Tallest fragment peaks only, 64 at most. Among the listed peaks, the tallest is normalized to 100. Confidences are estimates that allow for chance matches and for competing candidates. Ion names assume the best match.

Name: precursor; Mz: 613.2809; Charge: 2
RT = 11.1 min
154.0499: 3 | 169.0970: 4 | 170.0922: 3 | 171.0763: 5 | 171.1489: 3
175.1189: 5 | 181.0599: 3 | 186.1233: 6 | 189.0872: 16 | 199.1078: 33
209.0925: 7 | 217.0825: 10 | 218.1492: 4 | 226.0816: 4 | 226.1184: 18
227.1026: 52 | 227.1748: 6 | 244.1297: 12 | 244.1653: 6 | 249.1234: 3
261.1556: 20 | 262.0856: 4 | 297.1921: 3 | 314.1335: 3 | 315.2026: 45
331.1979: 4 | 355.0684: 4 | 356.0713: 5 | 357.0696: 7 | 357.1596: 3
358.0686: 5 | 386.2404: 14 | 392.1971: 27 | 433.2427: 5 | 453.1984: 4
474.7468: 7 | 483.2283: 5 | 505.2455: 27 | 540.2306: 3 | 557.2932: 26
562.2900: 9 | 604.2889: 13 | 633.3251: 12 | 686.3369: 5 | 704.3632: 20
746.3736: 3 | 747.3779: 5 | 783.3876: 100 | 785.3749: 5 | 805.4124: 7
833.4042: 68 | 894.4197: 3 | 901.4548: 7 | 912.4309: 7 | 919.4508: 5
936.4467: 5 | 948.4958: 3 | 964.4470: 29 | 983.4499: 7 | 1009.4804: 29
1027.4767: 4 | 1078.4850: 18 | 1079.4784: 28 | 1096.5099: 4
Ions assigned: 244.1653 -> y2 +PK, 331.1979 -> y3 +S, 557.2932 -> y5 +PE, 686.3369 -> y6 +E, 783.3876 -> y7 +P, 392.1971 -> y7++, 912.4309 -> y8 +E, 1009.4804 -> y9 +P, 505.2455 -> y9++, 217.0825 -> b2 +SE, 314.1335 -> b3 +P, 540.2306 -> b5 +EP, 894.4197 -> y8-H2O, 189.0872 -> a2, 453.1984 -> int(EPEP)
ID: SEPEPEPESPK
How sure: 0.99
Mods: none; Calculated monoisotopic mass: 1224.5510 Da; Precursor error: -3.1 ppm; Matched intensity: 33%; Backbone bonds with an ion: 7 of 10; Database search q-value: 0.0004; Residues whose order the peaks leave open: S1-E2, P7-E8, P10-K11

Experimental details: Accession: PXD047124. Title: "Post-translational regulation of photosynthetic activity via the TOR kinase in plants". organism=Nicotiana benthamiana. Sample conditions: material: leaf; treatment: biotin labelling; extract: streptavidin enrichment of biotinylated proteins. Proteins were digested with trypsin. The measurements used Q Exactive as the mass spectrometer and HCD for fragmentation.